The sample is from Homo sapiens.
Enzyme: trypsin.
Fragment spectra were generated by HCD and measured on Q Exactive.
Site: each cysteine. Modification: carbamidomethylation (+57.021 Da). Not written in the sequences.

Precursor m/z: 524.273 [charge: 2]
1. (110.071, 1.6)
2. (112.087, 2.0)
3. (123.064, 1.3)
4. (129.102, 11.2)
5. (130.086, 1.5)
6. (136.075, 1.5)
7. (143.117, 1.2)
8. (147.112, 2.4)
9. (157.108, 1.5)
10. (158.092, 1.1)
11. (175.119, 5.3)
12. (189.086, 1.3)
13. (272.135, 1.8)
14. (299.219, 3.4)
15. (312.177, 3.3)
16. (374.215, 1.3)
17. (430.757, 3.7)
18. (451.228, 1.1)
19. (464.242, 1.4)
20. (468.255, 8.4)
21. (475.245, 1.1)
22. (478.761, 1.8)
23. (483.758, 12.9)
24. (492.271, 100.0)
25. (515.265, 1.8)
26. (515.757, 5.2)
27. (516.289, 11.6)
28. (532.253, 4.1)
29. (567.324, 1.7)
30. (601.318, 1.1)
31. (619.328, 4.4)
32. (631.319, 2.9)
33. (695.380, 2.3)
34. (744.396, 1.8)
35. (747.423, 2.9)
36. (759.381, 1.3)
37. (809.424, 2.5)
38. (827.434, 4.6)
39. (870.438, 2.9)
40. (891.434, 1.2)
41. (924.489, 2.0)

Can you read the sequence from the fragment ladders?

At charge 2+, a precursor m/z of 524.273 gives a neutral mass of 1046.531 Da.

Reading the y ions from the C-terminus, with water plus a proton (19.018) as the start:
y1 175.119: +156.101 = R
y? 516.289: +341.170 = residues left unassigned
y? 744.396: +228.107 = perhaps D + L/I, or E + V, or M + P (order unknown)
y? 891.434: +147.038 = M(+15.99)
Beyond the last y ion, up to the whole peptide (MH+): 156.10 = R

b fragments, read from the N-terminus, starting with one proton (1.007):
b? 532.253: +531.246 = residues left unassigned
b? 631.319: +99.066 = V
b? 759.381: +128.062 = Q
The gap from the last b ion to the whole peptide (MH+, less water) is 270.15, which corresponds to perhaps N + R (order unknown)

Between the cleavages of b 759.381 and y 175.119, by the precursor mass: 114.05 = N

Reading, N- to C-terminus: RM(+15.99)[228.107 Da]VQNR (unresolved stretches are given as masses).

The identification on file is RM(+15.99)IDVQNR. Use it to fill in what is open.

The gap of 228.107 is ID, calculated 228.111.
Its calculated mass is 1046.529 Da, and the precursor gives 1046.531.

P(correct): 99%
Fragment annotation: 112.087 is immonium R-NH3 | 157.108 is y1-H2O | 158.092 is y1-NH3 | 175.119 is y1 | 272.135 is y2-NH3 | 468.255 is b4-CH4SO | 492.271 is precursor-CH4SO^2 | 515.265 is precursor-H2O^2 | 515.757 is precursor-NH3^2 | 516.289 is y4 | 532.253 is b4 | 567.324 is b5-CH4SO | 631.319 is b5 | 695.380 is b6-CH4SO | 744.396 is y6 | 759.381 is b6 | 809.424 is b7-CH4SO | 827.434 is y7-CH4SO | 891.434 is y7